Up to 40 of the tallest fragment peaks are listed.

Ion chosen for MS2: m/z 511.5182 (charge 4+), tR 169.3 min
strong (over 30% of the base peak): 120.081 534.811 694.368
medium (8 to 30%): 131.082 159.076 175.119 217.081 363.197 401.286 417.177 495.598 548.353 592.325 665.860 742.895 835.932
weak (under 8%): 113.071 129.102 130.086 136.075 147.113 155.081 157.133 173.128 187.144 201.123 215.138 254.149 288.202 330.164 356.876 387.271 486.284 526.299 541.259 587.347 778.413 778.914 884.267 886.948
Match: GTITDAPGFDPLRDAEVLR
How sure: 99%
Other possibilities: n/a
Chemical formula: C89H143N25O30
Calculated monoisotopic mass: 2042.0433 Da
Precursor error: +0.2 ppm
Matched intensity: 81%
Backbone bonds with an ion: 13 of 18
From protein: Annexin A11 (ANXA11, P50995)
Location: 192-210
Organism: Homo sapiens
Neutral mass: 2042.044 Da
Order not shown by the fragments: G1-T2, I3-T4, L12-D14, A15-E16
Labelled peaks:
120.081: imm(F)
131.082: a2
155.081: internal PG
159.076: b2
175.119: y1
187.144: internal TI-CO
215.138: internal TI
217.081: internal TD
254.149: b3-H2O
288.202: y2
330.164: internal ITD
356.876: y9+++
387.271: y3
417.177: internal PGFD
486.284: y8++
495.598: y13+++
526.299: y9-NH3++
534.811: y9++
541.259: b6-H2O
587.347: y5
592.325: y10++
665.860: y11++
694.368: y12++
742.895: y13++
778.413: y14++
778.914: y14++ iso1
835.932: y15++

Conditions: The sample was taken from Homo sapiens. Experimental condition: material: colorectal tissue, microdissected cells (FFPE); clinical group: adenoma. The proteins were cleaved with trypsin. Fragmentation: HCD.